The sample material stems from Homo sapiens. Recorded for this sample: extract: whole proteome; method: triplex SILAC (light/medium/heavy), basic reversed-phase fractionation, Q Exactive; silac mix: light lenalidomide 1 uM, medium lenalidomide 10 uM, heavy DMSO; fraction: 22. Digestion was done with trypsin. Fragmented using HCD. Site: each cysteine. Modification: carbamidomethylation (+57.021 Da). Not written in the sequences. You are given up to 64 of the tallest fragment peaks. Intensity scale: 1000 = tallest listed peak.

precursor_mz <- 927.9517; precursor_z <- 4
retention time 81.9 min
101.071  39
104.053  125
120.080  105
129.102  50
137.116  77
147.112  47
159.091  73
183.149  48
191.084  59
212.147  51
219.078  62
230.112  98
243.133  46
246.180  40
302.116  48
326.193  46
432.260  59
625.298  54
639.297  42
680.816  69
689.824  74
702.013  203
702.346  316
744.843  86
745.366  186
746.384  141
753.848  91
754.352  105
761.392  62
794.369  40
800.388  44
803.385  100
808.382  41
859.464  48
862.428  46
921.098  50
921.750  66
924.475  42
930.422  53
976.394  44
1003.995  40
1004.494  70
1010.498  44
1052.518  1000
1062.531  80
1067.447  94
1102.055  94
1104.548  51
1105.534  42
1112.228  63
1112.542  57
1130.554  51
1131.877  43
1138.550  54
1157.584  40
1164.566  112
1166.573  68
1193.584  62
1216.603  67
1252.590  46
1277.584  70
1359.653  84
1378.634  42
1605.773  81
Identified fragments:
* 1052.518 = y17²⁺
* 702.346 = y17³⁺ 13C
* 702.013 = y17³⁺
* 104.053 = immonium M
* 754.352 = b14²⁺ 13C
* 120.080 = immonium F
* 803.385 = b15²⁺
* 230.112 = internal TQ
* 1067.447 = b10
* 1102.055 = y18²⁺
* 753.848 = b14²⁺
* 744.843 = b14-H2O²⁺
* 1605.773 = b15
* 1062.531 = y27³⁺
* 689.824 = b13²⁺
* 159.091 = immonium W
* 1004.494 = y16²⁺ 13C
* 1277.584 = b12
* 680.816 = b13-H2O²⁺
* 1216.603 = y20²⁺
* 219.078 = b2
* 191.084 = a2
* 432.260 = y3
* 1130.554 = y29³⁺
* 129.102 = y1-H2O
* 302.116 = b3-H2O
* 859.464 = y14²⁺
* 147.112 = y1
* 639.297 = b12²⁺
* 924.475 = y8-NH3
* 1378.634 = b13
* 794.369 = b15-H2O²⁺
* 246.180 = y2
* 1003.995 = y16²⁺
* 1157.584 = y19-NH3²⁺
* 101.071 = immonium Q
Proposed peptides: {"MSTGFSANRDPLTQVPCENVMIRYPVPSEWVK": "fairly high"}
Modifications: only the fixed ones
Elemental formula: C163H254N44O49S3
Matched intensity: 68%
Cleavages seen: 13 of 31
Stretches of unproven order: M1-S2, G4-F5, S6-D10, P11-L12, C17-E18, N19-E29